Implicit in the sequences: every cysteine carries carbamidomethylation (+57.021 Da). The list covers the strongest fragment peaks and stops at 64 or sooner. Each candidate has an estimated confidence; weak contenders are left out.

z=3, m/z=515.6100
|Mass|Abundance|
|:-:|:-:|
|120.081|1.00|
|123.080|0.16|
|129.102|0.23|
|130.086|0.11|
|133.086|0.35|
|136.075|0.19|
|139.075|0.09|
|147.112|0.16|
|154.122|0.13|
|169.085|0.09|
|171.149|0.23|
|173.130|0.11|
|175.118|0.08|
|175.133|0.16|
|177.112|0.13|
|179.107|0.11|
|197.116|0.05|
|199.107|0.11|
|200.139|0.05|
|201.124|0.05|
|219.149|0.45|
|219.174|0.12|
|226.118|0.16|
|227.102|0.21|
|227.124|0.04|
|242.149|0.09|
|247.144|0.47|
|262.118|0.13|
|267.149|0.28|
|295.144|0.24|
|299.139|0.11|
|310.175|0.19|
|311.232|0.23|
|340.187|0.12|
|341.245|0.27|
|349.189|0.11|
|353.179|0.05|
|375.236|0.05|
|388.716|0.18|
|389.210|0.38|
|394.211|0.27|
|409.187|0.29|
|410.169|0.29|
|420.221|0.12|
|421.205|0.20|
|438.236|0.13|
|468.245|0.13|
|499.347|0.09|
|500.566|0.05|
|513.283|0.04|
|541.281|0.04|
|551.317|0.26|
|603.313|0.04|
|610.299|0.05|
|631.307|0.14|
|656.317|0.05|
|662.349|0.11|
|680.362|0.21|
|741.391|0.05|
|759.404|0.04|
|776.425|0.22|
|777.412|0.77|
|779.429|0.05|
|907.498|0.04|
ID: FVFFNIPQ(+0.98)IQYK [almost certain, 98%]
Modified residues: deamidation on Q8; Molecular formula: C78H109N15O18; Monoisotopic mass: 1543.8075 Da; Backbone bonds with an ion: 9 of 11; Organism: Homo sapiens; Precursor neutral mass: 1543.808 Da; Stretches of unproven order: F1-V2, N5-I6
What each peak is: 120.081 is imm(F), 777.412 is y6, 247.144 is b2, 219.149 is a2, 389.210 is y6^2+, 409.187 is int FFN, 267.149 is int FF-CO, 394.211 is b3, 551.317 is y4, 295.144 is int FF, 129.102 is y1-H2O, 680.362 is y5, 227.102 is int PQ(+0.98), 421.205 is y3-NH3, 136.075 is imm(Y), 310.175 is y2, 147.112 is y1, 631.307 is int PQ(+0.98)IQY, 262.118 is int FN, 468.245 is int PQ(+0.98)IQ, 438.236 is y3, 420.221 is y3-H2O, 340.187 is int IPQ(+0.98), 199.107 is int PQ(+0.98)-CO, 130.086 is y1-NH3, 242.149 is int IQ, 513.283 is a4, 541.281 is b4

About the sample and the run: The sample is from Homo sapiens. Sample conditions: run type: fraction series; strain: HEK293; material: cells; dose: 1 mg peptide; fraction: 06. enzyme=trypsin. Fragmentation = HCD.